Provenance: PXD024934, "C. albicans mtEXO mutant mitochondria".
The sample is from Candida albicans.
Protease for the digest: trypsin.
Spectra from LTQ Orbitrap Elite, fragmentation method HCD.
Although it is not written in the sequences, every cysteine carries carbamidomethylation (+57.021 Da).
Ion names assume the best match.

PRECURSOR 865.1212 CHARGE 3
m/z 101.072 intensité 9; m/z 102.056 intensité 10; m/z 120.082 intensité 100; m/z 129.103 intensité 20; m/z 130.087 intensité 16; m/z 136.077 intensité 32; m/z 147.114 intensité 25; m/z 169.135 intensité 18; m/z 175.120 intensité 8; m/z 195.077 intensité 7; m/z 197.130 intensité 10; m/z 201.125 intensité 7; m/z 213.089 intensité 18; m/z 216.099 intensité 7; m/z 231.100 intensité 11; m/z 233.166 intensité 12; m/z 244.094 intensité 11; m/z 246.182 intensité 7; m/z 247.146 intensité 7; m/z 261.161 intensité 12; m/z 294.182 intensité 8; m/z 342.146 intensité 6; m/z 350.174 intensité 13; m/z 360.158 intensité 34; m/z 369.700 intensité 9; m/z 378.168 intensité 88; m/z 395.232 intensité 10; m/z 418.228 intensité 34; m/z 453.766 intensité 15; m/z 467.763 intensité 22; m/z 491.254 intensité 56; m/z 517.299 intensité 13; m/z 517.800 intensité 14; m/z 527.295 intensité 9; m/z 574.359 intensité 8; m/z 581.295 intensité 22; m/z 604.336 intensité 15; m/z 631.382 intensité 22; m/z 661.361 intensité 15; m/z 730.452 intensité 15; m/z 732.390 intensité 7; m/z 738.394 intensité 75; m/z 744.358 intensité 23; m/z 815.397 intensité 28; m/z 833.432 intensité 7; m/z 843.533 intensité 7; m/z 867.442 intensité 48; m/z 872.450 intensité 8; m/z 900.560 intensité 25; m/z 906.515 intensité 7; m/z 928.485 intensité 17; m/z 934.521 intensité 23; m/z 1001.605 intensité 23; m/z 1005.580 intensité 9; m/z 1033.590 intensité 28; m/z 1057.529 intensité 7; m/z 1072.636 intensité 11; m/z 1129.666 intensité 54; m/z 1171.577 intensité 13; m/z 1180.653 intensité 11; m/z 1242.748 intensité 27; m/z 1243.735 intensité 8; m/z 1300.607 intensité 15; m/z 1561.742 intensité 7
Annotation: y(1) 147.114 | y(2) 294.182 | y(3) 395.232 | y(5) 581.295 | y(6) 744.358 | y(7) 815.397 | y(8) 928.485 | y(9) 1057.529 | y(10) 1171.577 | y(11) 1300.607 | b(5) 527.295 | b(7) 738.394 | b(7) 2+ 369.700 | b(8) 2+ 418.228 | b(9) 934.521 | b(9) 2+ 467.763 | b(10) 1033.590 | b(10) 2+ 517.299 | b(11) 1180.653 | b(15) 2+ 833.432 | y(1)-H2O 129.103 | y(1)-NH3 130.087 | a(9) 906.515 | internal-PV-CO 169.135 | internal-PV 197.130 | internal-DP 213.089 | internal-EN-CO 216.099 | internal-ET 231.100 | internal-FL-CO 233.166 | internal-EN 244.094 | internal-VF 247.146 | internal-FL 261.161 | internal-ETF-H2O 360.158 | internal-ETF 378.168 | E immonium 102.056 | F immonium 120.082 | Y immonium 136.077 | b(10) 2+ isotope 517.800
Candidate peptides:
1. AAIRDPNPVVFLENEIAYGETFK (0.99)
PTMs: none; Calculated mass: 2592.3224 Da; Share of listed intensity explained: 65%; Backbone bonds with an ion: 16 of 22; Protein's organism: Candida albicans; Measured neutral mass: 2592.342 Da